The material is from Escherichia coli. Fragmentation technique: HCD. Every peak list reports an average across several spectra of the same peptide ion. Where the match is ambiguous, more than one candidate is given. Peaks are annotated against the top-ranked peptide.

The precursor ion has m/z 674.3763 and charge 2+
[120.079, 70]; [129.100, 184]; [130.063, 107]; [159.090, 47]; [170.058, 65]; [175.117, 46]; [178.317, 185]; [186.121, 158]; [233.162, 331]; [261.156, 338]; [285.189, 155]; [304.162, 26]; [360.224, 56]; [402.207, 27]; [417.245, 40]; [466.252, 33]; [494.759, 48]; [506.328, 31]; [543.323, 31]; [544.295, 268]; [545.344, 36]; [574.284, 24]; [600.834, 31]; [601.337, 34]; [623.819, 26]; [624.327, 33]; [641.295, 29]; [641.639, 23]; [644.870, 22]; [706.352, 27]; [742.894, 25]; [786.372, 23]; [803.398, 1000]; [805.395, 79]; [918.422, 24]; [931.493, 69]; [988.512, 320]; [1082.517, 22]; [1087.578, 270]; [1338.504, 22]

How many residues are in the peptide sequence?
Its length is 12 residues.

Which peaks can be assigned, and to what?
y1 +R 175.117
y2 +E 304.162
y6 706.352
y7 +P 803.398
y7 2+ 402.207
y8 +K 931.493
y8 2+ 466.252
y9 +G 988.512
y9 2+ 494.759
y10 +V 1087.578
y10 2+ 544.295
y11 2+ +I 600.834
b2 +FI 261.156
b3 +V 360.224
b4 +G 417.245
b5 +K 545.344
y7-NH3 786.372
a2 233.162
int(GK) 186.121
int(VGK) 285.189
F immonium 120.079
y11 2+ isotope 601.337

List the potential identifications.
FIVGKPTIMGER
Estimated confidence: almost certain
Competing matches: none

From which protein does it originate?
Methionine aminopeptidase (map, P0AE18), residues 113 to 124.

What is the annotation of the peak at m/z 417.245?
The peak at m/z 417.245 is b4: the first 4 residues (FIVG), charge 1+.

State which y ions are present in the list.
y1, y2, y6, y7, y8, y9, y10 and y11.